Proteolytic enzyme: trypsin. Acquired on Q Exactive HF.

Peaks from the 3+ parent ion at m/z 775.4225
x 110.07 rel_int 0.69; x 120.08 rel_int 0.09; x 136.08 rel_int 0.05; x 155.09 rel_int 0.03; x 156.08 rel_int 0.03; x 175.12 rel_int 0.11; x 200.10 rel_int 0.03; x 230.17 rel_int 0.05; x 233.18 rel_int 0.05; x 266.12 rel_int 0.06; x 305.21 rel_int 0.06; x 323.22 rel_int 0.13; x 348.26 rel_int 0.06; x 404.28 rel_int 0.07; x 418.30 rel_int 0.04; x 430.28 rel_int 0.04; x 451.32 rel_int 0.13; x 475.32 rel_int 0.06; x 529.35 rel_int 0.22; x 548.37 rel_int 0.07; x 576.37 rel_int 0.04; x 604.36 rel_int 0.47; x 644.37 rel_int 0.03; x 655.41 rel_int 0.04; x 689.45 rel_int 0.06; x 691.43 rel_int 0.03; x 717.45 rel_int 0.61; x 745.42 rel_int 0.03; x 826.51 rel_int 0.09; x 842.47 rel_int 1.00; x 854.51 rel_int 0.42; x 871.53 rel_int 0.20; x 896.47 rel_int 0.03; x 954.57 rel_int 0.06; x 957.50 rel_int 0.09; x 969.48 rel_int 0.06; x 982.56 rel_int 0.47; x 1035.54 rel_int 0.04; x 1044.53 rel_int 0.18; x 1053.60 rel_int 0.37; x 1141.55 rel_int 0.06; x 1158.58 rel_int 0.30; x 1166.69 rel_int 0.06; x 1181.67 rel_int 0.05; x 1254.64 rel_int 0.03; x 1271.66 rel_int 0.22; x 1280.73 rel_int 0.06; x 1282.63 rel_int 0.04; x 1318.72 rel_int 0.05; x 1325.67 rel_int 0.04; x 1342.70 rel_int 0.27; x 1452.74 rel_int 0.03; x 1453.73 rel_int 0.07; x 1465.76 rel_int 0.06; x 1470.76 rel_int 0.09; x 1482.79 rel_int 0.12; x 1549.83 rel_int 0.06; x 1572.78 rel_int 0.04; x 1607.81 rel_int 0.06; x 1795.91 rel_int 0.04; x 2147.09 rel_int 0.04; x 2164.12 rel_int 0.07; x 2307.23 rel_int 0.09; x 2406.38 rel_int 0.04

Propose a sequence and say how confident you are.
[TMTpro]-VAEIHQALNSDPTDVAALR
Estimated probability: 0.99
Also possible: none close

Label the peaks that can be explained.
y1+ at 175.12; y4+ at 430.28; y5+ at 529.35; y6+ at 644.37; y7+ at 745.42; y8+ at 842.47; y9+ at 957.50; y10+ at 1044.53; y11+ at 1158.58; y12+ at 1271.66; y13+ at 1342.70; y14+ at 1470.76; y15+ at 1607.81; b1+ at 404.28; b2+ at 475.32; b3+ at 604.36; b4+ at 717.45; b5+ at 854.51; b6+ at 982.56; b7+ at 1053.60; b8+ at 1166.69; b9+ at 1280.73; b11+ at 1482.79; b14+ at 1795.91; y11-NH3+ at 1141.55; y12-NH3+ at 1254.64; y13-NH3+ at 1325.67; y14-H2O+ at 1452.74; y14-NH3+ at 1453.73; b11-NH3+ at 1465.76; a3+ at 576.37; a4+ at 689.45; a5+ at 826.51; a6+ at 954.57; internal QA at 200.10; internal HQ at 266.12; H immonium at 110.07; tag ion at 305.21

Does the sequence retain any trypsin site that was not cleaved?
Zero.